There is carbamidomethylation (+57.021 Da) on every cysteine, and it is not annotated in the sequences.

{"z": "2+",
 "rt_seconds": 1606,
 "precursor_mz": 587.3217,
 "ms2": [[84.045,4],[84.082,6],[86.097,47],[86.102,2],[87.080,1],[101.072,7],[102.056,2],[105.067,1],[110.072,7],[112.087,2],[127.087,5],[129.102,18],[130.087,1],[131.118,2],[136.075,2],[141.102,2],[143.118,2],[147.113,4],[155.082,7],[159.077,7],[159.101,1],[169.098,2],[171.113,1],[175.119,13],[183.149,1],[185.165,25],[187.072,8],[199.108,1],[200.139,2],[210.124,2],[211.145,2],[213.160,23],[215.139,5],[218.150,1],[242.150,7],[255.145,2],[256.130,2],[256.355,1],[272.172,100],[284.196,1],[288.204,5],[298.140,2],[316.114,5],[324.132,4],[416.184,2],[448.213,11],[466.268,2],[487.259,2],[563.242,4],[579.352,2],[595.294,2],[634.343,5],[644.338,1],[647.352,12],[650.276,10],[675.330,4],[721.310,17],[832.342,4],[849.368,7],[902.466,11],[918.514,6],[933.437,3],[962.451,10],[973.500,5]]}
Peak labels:
175.119 y1
272.172 y2
595.294 y5
918.514 y8
155.082 b2
256.130 b3
466.268 b5
579.352 b6
902.466 b9
255.145 y2-NH3
127.087 a2
159.077 internal AD-CO
171.113 internal PT-CO
183.149 internal PI-CO
187.072 internal AD
199.108 internal PT
211.145 internal PI
324.132 internal HAD
647.352 internal PIIHAD
86.097 imm. L/I
110.072 imm. H
112.087 imm. R-NH3
Sequences that fit: {"GPTPIIHADPR": 0.99}
Mods: none
Calculated mass: 1172.6302 Da
Mass error: -1.2 ppm
Explained intensity: 52%
Protein: NAD-dependent epimerase/dehydratase (Pden_5023, A1BC39)
Taxon: Paracoccus denitrificans
Probably mixed in: VLLQASDGSER [z=2] - b2 213.160, y4 448.213, y5 563.242, y6 650.276, y7 721.310, y8 849.368, y9 962.451

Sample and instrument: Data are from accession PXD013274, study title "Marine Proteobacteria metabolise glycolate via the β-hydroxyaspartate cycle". Sample organism: Paracoccus denitrificans PD1222. Sample conditions: strain: PD1222; material: cells; time: mid-exponential phase; extract: SDS lysate, tryptic peptides (SP3). Enzyme: trypsin. MS instrument: Q Exactive.